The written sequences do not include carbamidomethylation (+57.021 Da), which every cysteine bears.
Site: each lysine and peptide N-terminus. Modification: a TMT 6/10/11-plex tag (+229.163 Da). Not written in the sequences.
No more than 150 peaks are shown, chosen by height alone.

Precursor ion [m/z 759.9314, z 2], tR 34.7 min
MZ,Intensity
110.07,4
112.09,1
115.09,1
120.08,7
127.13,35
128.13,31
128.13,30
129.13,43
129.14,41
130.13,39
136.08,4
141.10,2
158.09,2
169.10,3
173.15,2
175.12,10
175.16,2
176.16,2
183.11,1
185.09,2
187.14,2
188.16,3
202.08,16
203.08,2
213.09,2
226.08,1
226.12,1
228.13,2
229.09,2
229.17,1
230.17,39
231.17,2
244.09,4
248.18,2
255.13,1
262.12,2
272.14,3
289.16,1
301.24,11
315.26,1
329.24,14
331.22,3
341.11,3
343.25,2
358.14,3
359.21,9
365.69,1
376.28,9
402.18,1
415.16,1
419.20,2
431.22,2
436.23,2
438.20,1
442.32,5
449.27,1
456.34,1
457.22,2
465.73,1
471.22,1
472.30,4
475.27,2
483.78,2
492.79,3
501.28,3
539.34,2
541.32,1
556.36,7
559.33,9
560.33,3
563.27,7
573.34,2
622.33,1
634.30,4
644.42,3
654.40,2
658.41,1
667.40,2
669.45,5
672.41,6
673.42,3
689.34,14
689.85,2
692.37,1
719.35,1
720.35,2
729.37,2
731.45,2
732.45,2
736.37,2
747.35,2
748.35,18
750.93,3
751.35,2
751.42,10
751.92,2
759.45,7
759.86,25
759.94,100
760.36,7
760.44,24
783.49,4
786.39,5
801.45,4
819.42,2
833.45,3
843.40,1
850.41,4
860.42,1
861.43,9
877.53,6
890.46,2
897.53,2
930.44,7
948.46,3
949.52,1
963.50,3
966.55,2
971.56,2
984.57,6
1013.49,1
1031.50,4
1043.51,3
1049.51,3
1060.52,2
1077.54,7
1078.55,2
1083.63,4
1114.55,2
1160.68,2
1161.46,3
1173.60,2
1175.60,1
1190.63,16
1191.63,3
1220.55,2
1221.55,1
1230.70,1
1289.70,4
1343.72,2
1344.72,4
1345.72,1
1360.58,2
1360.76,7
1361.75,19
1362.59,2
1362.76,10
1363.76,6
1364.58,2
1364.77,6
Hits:
1) VLNLNNSVFNR - very strong
Modified residues: only the fixed ones
Precursor mass error: -2.3 ppm
Cleavages seen: 10 of 10
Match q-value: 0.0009
Measured neutral mass: 1517.848 Da
Residues the ladder does not order: none
Ions assigned:
  759.94 precursor++
  129.13 tag reporter
  129.14 tag reporter
  130.13 tag reporter
  230.17 whole tag
  127.13 tag reporter
  128.13 tag reporter
  128.13 tag reporter
  760.44 precursor++ M+1
  1190.63 y10
  329.24 b1
  301.24 a1
  751.42 precursor-NH3++
  175.12 y1
  556.36 b3
  120.08 imm. F
  1077.54 y9
  984.57 b7
  442.32 b2
  669.45 b4
  850.41 y7
  1083.63 b8
  783.49 b5
  1191.63 y10 M+1
  963.50 y8
  750.93 precursor-H2O++
  272.14 y2-NH3
  897.53 b6
  751.92 precursor-NH3++ M+1
  436.23 y3
  419.20 y3-NH3
  1060.52 y9-NH3
  231.17 whole tag M+1
  966.55 b7-H2O
  1173.60 y10-NH3
  736.37 y6
  158.09 y1-NH3
  539.34 b3-NH3
  1078.55 y9 M+1
  112.09 imm. R-NH3
  289.16 y2
  719.35 y6-NH3
  622.33 y5
  1230.70 b9

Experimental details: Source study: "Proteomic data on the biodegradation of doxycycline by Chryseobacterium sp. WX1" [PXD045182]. The sample was prepared from Chryseobacterium sp. P567. Recorded for this sample: strain: WX1; material: cells; time: 24 h; medium: doxycycline degradation medium. The protein sample was treated with trypsin for digestion. The measurements used Orbitrap Exploris 480 as the mass spectrometer and HCD for fragmentation.